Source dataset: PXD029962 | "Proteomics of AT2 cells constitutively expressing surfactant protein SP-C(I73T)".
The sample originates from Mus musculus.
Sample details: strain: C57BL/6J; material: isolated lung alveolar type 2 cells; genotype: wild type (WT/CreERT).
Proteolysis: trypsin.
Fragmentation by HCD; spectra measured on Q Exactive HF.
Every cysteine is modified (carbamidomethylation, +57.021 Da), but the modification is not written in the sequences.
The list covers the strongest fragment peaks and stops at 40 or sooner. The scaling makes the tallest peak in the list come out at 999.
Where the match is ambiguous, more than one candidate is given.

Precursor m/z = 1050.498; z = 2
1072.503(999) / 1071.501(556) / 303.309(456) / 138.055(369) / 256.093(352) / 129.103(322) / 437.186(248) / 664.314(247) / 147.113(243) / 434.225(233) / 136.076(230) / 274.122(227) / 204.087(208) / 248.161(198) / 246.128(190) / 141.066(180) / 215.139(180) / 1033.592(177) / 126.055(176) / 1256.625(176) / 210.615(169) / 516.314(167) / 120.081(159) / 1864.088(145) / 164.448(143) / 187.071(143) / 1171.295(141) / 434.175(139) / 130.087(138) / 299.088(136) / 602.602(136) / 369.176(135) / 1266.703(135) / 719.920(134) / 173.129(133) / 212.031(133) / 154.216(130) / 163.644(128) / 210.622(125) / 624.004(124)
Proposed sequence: DASLTNQDALPFYTEGETK
Match confidence: 0.90
Calculated mass: 2098.9695 Da
Intensity explained: 34%
Bond coverage: 6 of 18
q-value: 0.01
Protein match: Microtubule-actin cross-linking factor 1, isoforms 1/2/3/4 (Macf1, Q9QXZ0)
Location: 3025-3043
Order not shown by the fragments: D1-A2, S3-L10, P11-Y13, T14-E15, G16-E17
Peak identities:
imm F	120.081
y1-H2O	129.103
y1-NH3	130.087
imm Y	136.076
y1	147.113
b2	187.071
y2	248.161
b3-H2O	256.093
b4-H2O	369.176
y4	434.225
y6	664.314
y9	1071.501